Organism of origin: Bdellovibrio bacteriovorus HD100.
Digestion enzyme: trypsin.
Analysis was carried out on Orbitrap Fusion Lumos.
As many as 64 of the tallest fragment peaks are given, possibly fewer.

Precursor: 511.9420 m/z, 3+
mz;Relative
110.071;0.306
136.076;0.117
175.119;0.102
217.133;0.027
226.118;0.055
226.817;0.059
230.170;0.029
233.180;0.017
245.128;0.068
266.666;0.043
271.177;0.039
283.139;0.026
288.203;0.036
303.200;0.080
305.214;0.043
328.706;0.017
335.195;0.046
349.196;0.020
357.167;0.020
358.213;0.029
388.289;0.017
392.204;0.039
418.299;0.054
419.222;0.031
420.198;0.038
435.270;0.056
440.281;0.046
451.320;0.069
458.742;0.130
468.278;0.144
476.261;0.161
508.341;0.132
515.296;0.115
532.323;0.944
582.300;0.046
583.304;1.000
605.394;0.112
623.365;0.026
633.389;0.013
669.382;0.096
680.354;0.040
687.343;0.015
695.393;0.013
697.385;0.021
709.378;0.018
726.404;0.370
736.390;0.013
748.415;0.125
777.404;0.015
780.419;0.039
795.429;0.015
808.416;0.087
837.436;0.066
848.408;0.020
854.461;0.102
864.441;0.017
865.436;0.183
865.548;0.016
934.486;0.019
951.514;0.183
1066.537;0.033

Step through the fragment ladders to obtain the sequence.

With a charge of 3+, the precursor at m/z 511.9420 amounts to 1532.804 Da as a neutral molecule.

y series, read from the C-terminus, starting from water plus a proton (19.018):
y1 175.119: +156.101 = R
y2 288.203: +113.084 = L/I
y3 435.270: +147.067 = F
y4 532.323: +97.053 = P
y5 669.382: +137.059 = H
y6 726.404: +57.022 = G
y7 854.461: +128.057 = Q
y8 951.514: +97.053 = P
y9 1066.537: +115.023 = D
Last y ion to MH+: 467.27 = Y with the terminal +304.21

Reading the b ions from the N-terminus, with a proton (1.007) as the start:
b1 468.278: +467.271 = Y with the terminal +304.21
b2 583.304: +115.026 = D
b3 680.354: +97.050 = P
b4 808.416: +128.062 = Q
b5 865.436: +57.020 = G

For the matched peptide, [TMTpro]-YDPQGHPFLR, the calculated mass is 1532.806 Da. Caveat: nothing in these steps tells L from I.

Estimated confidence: 99%
Labelled peaks:
ion	m/z
immonium H	110.071
immonium Y	136.076
y1	175.119
internal PF-28	217.133
internal PQ	226.118
internal PF	245.128
y4(2+)	266.666
y2-17	271.177
internal PQG	283.139
y2	288.203
cleaved tag	305.214
y5(2+)	335.195
internal PFL	358.213
y7-17(2+)	419.222
internal PQGH	420.198
y3	435.270
a1	440.281
b1	468.278
y8(2+)	476.261
y4-17	515.296
y4	532.323
b2	583.304
y5	669.382
b3	680.354
y6-17	709.378
y6	726.404
a4	780.419
b4	808.416
y7-17	837.436
b5-17	848.408
y7	854.461
b5	865.436
y8-17	934.486
y8	951.514
y9	1066.537